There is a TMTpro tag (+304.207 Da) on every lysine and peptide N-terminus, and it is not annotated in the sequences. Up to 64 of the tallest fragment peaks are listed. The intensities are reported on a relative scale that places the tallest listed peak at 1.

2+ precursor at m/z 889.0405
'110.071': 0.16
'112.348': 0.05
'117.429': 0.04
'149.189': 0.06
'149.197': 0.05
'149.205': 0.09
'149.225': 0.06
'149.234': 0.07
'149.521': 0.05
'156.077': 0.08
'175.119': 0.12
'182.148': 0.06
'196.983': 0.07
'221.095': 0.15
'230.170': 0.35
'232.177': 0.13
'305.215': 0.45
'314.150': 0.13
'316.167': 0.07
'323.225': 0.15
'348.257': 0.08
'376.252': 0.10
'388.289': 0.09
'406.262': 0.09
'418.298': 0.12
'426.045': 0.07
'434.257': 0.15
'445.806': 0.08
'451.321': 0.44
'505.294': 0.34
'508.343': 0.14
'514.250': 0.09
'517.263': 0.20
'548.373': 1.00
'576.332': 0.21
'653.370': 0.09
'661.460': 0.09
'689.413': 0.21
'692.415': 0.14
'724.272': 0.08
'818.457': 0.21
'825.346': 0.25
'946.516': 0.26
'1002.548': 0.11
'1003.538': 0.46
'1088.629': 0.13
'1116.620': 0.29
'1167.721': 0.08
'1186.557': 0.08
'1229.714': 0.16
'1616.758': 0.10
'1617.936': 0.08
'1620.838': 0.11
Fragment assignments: tag ion 305.215, a1 348.257, b1 376.252, y1 451.321, b2 505.294, y2 548.373, b3 576.332, y3 661.460, b4 689.413, y10-H2O^2+ 692.415, b5 818.457, b6 946.516, b7 1003.538, a8 1088.629, b8 1116.620, b9 1229.714
Top candidate: AEALEQGILPK [0.99]
Chemical formula: C68[13C]14H139N15[15N]4O23 | Calculated mass: 1776.0642 Da | Precursor error: +1.2 ppm | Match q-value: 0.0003 | Protein: Cyclin-dependent kinase 7 (Cdk7, Q03147) | Residues: 332-342 | Species: Mus musculus | Measured neutral mass: 1776.066 Da | Stretches of unproven order: none

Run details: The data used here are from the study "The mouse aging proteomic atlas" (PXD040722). The origin of the sample is Mus musculus. Tissue pulverised in liquid nitrogen; whole-tissue lysate in Laemmli buffer or low-soluble fraction after SDS/water washes; S-Trap trypsin digestion, TMT16plex labelling, high-pH RP fractionation; nano-LC C18 on Orbitrap Fusion Lumos, positive DDA. The sample: strain: C57BL/6J; genotype: wild type; mixed in run: ages 6, 15, 24 and 30 months. Proteins were proteolysed with trypsin. MS instrument: Orbitrap Fusion Lumos.